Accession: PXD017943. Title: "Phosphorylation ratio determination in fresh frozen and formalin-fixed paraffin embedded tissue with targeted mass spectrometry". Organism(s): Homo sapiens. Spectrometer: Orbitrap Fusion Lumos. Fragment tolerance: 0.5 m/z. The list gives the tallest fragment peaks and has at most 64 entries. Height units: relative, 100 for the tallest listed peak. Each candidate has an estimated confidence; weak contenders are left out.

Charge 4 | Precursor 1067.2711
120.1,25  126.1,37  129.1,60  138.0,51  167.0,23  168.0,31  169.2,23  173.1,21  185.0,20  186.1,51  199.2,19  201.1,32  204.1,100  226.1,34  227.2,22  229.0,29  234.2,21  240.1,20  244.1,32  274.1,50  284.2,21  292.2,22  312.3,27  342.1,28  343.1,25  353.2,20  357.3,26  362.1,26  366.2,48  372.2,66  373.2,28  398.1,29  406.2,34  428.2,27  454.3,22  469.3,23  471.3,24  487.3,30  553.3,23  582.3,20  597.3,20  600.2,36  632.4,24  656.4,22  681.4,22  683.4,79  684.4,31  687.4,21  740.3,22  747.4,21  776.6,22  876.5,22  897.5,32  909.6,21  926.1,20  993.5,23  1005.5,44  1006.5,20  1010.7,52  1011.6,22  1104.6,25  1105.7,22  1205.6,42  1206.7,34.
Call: no reliable match